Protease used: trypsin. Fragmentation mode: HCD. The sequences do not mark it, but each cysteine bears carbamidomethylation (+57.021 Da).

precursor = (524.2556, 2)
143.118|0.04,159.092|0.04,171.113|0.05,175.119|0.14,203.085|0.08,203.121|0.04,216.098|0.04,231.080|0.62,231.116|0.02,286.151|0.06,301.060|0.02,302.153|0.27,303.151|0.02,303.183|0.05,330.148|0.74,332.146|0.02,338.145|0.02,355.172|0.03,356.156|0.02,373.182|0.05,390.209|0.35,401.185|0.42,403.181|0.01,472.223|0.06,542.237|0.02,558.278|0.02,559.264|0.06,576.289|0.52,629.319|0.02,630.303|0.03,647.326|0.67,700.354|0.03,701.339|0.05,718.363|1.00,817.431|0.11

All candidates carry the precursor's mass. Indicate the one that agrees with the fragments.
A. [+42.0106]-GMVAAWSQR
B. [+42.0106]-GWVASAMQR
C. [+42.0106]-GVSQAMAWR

Best fit: A

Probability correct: 0.99
Fragment annotation:
143.118 → int. VA-CO
159.092 → immonium W
171.113 → int. VA
175.119 → y1
203.085 → a2
203.121 → int. MV-CO
216.098 → int. SQ
231.080 → b2
231.116 → int. MV
286.151 → y2-NH3
302.153 → a3
330.148 → b3
373.182 → y3-NH3
390.209 → y3
401.185 → b4
472.223 → b5
558.278 → y4-H2O
559.264 → y4-NH3
576.289 → y4
629.319 → y5-H2O
630.303 → y5-NH3
647.326 → y5
700.354 → y6-H2O
701.339 → y6-NH3
718.363 → y6
817.431 → y7